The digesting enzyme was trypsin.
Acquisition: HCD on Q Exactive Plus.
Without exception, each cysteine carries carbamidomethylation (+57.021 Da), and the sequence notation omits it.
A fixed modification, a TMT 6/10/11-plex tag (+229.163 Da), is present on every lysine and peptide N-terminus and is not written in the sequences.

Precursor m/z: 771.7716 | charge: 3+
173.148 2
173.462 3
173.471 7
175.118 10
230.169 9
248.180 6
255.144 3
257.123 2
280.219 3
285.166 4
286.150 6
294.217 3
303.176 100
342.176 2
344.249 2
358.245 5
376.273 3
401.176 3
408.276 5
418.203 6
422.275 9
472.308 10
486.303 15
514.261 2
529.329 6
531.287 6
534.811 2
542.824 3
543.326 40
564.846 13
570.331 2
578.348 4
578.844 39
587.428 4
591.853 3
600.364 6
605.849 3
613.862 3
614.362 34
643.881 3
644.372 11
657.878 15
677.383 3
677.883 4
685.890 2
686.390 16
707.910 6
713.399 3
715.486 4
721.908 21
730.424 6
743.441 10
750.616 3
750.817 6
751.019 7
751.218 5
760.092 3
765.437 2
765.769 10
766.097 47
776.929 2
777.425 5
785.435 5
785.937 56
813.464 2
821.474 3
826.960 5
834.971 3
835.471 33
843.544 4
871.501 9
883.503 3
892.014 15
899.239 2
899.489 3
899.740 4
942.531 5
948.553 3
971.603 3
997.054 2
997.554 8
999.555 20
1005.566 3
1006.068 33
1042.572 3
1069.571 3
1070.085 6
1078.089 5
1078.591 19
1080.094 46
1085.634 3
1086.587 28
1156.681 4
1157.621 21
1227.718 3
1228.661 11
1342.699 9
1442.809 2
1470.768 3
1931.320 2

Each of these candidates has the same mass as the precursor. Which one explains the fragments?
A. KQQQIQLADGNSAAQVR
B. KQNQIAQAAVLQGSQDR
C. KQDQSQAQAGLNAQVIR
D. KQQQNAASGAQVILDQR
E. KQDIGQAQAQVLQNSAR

D, peptide KQQQNAASGAQVILDQR.

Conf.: 99%
Matched peaks:
175.118 → y1
303.176 → y2
418.203 → y3
531.287 → y4
644.372 → y5
743.441 → y6
871.501 → y7
942.531 → y8
999.555 → y9
1086.587 → y10
1157.621 → y11
1228.661 → y12
1342.699 → y13
1470.768 → y14
587.428 → b1
294.217 → b1(2+)
715.486 → b2
358.245 → b2(2+)
843.544 → b3
422.275 → b3(2+)
971.603 → b4
486.303 → b4(2+)
1085.634 → b5
543.326 → b5(2+)
1156.681 → b6
578.844 → b6(2+)
1227.718 → b7
614.362 → b7(2+)
657.878 → b8(2+)
686.390 → b9(2+)
1442.809 → b10
721.908 → b10(2+)
785.937 → b11(2+)
835.471 → b12(2+)
892.014 → b13(2+)
948.553 → b14(2+)
1006.068 → b15(2+)
285.166 → y2-H2O
286.150 → y2-NH3
401.176 → y3-NH3
514.261 → y4-NH3
534.811 → b5-NH3(2+)
570.331 → b6-NH3(2+)
605.849 → b7-NH3(2+)
677.383 → b9-H2O(2+)
713.399 → b10-NH3(2+)
776.929 → b11-H2O(2+)
777.425 → b11-NH3(2+)
826.960 → b12-NH3(2+)
883.503 → b13-NH3(2+)
997.054 → b15-H2O(2+)
997.554 → b15-NH3(2+)
765.769 → p-H2O(3+)
766.097 → p-NH3(3+)
257.123 → int QQ
230.169 → intact tag
677.883 → b9-H2O(2+)+i